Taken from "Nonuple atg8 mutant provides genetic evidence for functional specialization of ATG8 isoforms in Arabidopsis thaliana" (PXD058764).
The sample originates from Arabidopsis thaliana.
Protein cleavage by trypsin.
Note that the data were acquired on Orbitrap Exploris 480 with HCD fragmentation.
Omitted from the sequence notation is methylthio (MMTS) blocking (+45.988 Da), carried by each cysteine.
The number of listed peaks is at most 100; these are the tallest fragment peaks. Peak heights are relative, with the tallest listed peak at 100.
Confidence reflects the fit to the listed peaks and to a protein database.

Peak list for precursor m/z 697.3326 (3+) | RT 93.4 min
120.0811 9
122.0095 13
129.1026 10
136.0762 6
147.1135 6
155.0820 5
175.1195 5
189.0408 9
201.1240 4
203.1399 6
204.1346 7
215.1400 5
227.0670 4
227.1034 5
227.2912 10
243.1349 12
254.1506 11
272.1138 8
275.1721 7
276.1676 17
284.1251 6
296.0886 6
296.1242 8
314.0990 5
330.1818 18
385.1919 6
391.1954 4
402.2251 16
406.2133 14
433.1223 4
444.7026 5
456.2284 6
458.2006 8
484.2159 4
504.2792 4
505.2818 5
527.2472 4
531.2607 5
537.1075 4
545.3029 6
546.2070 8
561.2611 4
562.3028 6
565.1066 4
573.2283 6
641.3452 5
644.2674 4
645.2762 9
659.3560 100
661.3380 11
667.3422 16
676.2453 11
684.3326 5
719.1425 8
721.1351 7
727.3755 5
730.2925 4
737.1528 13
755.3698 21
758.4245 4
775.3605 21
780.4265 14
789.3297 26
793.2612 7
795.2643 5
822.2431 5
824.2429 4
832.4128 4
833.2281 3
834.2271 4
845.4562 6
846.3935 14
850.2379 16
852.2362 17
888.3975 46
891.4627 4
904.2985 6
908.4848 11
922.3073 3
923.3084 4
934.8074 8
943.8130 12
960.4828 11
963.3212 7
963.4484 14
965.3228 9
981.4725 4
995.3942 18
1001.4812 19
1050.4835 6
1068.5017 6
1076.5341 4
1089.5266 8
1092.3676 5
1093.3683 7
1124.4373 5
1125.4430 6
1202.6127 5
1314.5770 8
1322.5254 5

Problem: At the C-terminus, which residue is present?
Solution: That is lysine (K).

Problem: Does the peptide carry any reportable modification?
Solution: Modifications to report: none.

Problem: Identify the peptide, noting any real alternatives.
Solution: KDPADCLVIEDSVPGVMAGK
Conf.: 90%

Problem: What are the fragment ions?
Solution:
- y1-H2O, 129.1026
- y1, 147.1135
- y2, 204.1346
- b2-NH3, 227.1034
- int. VPG, 254.1506
- y3, 275.1721
- int. DPA, 284.1251
- y7++, 330.1818
- int. PGVM, 385.1919
- y4, 406.2133
- int. PADC, 433.1223
- b8++, 444.7026
- int. PGVMA, 456.2284
- y5, 505.2818
- b5, 527.2472
- int. PADCL, 546.2070
- y6, 562.3028
- int. PADCLV, 645.2762
- y7, 659.3560
- b6, 676.2453
- y8, 758.4245
- b7, 789.3297
- y9, 845.4562
- b8, 888.3975
- y10, 960.4828
- b19-H2O++, 963.4484
- b9, 1001.4812
- y11, 1089.5266
- y12, 1202.6127
- b12-H2O, 1314.5770

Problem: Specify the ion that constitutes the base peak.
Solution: You are looking at y7 at m/z 659.3560, which corresponds to the last 7 residues (PGVMAGK), charge 1+.

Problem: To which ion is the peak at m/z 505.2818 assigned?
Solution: Identity of m/z 505.2818: y5 - the last 5 residues (VMAGK), charge 1+.

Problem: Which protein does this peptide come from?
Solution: Bifunctional riboflavin kinase/FMN phosphatase (FHY, Q84MD8), residues 165 to 184.